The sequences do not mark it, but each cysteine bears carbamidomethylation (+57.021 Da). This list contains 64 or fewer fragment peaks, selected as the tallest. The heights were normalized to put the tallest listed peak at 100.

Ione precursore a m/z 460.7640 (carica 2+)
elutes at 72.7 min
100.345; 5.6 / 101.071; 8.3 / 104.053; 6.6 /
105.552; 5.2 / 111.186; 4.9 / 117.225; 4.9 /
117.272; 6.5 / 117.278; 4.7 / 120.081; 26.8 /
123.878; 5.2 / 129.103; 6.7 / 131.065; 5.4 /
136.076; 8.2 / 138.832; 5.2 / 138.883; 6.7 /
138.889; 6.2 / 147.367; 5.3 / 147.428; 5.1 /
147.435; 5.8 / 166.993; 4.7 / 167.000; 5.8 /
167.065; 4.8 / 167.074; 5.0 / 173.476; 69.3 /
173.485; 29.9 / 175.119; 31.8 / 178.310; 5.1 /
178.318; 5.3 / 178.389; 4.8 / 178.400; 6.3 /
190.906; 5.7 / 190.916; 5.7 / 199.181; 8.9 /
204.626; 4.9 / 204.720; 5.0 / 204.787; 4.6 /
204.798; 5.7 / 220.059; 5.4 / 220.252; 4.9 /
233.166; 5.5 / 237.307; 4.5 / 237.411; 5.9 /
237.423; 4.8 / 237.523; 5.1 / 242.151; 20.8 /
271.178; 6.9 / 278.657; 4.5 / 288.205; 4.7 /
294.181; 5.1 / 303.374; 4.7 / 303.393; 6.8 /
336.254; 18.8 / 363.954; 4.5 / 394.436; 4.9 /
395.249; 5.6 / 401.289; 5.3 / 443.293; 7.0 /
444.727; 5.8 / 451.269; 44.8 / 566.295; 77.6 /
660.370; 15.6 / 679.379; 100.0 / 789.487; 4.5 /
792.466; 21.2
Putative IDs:
1. GALLDYLR, 99%
Modified residues: none
Formula: C42H69N11O12
Precursor mass error: +0.8 ppm
Matched intensity: 43%
Protein match: Pyruvate carboxylase (DVU_1834, Q72B06)
Location: 520-527
Taxon: Nitratidesulfovibrio vulgaris
Observed mass: 919.513 Da
Stretches of unproven order: G1-A2
Assignments: 679.379: y5, 566.295: y4, 451.269: y3, 175.119: y1, 792.466: y6, 242.151: b3, 101.071: a2, 136.076: imm. Y, 271.178: y2-NH3, 288.205: y2

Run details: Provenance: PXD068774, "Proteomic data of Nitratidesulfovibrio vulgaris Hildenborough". Source organism: Nitratidesulfovibrio vulgaris str. Hildenborough. Recorded for this sample: strain: Hildenborough DSM 644; material: whole cell pellet; treatment: no sulfamethoxazole; dose: 0 µM; medium: hydrogen, acetate, sulfate; time: day 31, late stationary phase; extract: tryptic digest of crude extract. Cleaved with trypsin. Instrument and fragmentation method: Orbitrap Fusion, HCD.